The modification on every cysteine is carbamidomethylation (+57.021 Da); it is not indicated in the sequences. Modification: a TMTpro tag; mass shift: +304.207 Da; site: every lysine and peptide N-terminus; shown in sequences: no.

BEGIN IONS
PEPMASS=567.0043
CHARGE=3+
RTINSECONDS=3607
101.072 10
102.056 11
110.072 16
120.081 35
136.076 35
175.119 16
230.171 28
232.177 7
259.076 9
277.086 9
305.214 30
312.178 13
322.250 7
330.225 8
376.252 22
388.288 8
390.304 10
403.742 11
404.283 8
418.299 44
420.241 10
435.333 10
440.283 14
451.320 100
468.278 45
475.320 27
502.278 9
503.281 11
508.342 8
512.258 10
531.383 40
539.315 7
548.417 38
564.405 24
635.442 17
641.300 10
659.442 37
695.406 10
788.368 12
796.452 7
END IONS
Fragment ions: 451.320 = y_1 | 564.405 = y_2 | 635.442 = y_3 | 418.299 = b_1 | 531.383 = b_2 | 659.442 = b_3 | 390.304 = a_1 | 101.072 = Q immonium | 102.056 = E immonium | 305.214 = intact tag
Ranking: {"ILQM[Oxidation]EEAIK": "high"}
Modifications: oxidation on M4; Formula: C63[13C]14H133N13[15N]4O22S; Monoisotopic mass: 1697.9883 Da; Error: +1.6 ppm; Explained intensity: 41%; Bond coverage: 6 of 8; Precursor neutral mass: 1697.991 Da
Likely also present: AVYGTLFEAEHR/3 at m/z 566.30, with 175.119 = y_1 | 312.178 = y_2 | 475.320 = b_2 | 512.258 = y_4 | 641.300 = y_5 | 695.406 = b_4 | 788.368 = y_6 | 796.452 = b_5

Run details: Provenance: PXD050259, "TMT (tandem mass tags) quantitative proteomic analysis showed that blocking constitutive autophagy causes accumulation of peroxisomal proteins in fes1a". The sample was obtained from Arabidopsis thaliana. Conditions of this sample: material: seedlings; medium: MS solid medium. Proteolysis was carried out with trypsin. Spectra were acquired by HCD fragmentation; the instrument was Q Exactive HF.